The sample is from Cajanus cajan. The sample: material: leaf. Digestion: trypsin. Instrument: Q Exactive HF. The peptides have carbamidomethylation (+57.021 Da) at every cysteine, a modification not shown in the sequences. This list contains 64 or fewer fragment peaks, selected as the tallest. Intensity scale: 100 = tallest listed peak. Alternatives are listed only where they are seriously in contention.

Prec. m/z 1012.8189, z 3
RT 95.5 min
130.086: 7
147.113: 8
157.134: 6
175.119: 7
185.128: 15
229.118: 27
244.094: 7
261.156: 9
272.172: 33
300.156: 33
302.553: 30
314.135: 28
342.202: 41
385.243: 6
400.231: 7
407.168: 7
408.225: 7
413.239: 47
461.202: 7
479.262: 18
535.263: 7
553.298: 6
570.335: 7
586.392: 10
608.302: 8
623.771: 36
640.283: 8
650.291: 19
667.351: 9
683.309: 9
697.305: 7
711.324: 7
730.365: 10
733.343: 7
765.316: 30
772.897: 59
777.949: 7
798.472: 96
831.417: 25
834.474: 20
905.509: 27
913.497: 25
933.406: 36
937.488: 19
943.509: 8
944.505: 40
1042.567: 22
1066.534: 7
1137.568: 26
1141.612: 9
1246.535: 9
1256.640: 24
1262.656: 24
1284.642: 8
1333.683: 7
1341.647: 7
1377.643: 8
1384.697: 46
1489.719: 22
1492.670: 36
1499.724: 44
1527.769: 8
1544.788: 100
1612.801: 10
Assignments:
mz,ion
147.113,y1
261.156,y3
408.225,y4
479.262,y5
608.302,y6
834.474,y8
905.509,y9
1042.567,y10
1262.656,y12
1333.683,y13
667.351,y13++
1544.788,y15
772.897,y15++
407.168,b4
535.263,b5
650.291,b6
765.316,b7
933.406,b9
1246.535,b12
623.771,b12++
697.305,b13++
1492.670,b14
130.086,y1-NH3
1527.769,y15-NH3
314.135,internal-PTD
461.202,internal-PTDF
640.283,internal-PNAGYH
Plausible peptides: {"DGPHKDDPAPTDFVPNAGYHALIEAFGGK": "99%"}
PTMs: none | Molecular formula: C137H198N36O43 | Intensity explained: 43% | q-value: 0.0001 | From protein: 2-hydroxyacyl-CoA lyase (KK1_010833, A0A151TX24) | Location: 490-518 | Taxon: Cajanus cajan | Measured neutral mass: 3035.435 Da | Residues the ladder does not order: D1-H4, P8-A9, P10-D12, P15-N16, G18-Y19